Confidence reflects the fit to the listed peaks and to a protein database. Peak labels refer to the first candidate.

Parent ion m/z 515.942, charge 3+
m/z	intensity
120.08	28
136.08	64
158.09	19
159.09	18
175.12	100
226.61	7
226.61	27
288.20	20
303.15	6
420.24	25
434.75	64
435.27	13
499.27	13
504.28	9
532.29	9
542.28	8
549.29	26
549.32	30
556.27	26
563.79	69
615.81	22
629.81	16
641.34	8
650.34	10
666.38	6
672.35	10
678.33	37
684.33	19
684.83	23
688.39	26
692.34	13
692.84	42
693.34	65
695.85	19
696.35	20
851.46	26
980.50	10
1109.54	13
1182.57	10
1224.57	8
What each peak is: 175.12 -> y1; 563.79 -> y8^2+; 434.75 -> y6^2+; 136.08 -> Y immonium; 678.33 -> b3; 549.32 -> y4; 120.08 -> F immonium; 851.46 -> y6-17; 688.39 -> y5-17; 549.29 -> b2; 556.27 -> b6^2+; 420.24 -> b1; 288.20 -> y2; 158.09 -> y1-17; 629.81 -> b7^2+; 499.27 -> y7^2+; 435.27 -> y3; 1109.54 -> y8-17; 650.34 -> a3; 980.50 -> y7-17; 532.29 -> y4-17
Possible sequences:
- [TMTpro]-DEEYRNFLR, almost certain
Mods: a TMTpro tag on the N-terminus; Formula: C62[13C]7H105N17[15N]2O21; Calculated monoisotopic mass: 1544.7908 Da; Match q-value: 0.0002; Source protein: cGMP-dependent protein kinase 2 (Prkg2, Q61410); Species: Mus musculus; Stretches of unproven order: Y4-R5

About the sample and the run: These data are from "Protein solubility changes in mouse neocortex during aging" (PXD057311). Organism(s): Mus musculus. Sample details: run type: fraction series; material: neocortex; fraction: basic pH fraction 54. Peptides were generated by digestion with trypsin. Mass spectrometer Orbitrap Exploris 480, fragmentation HCD.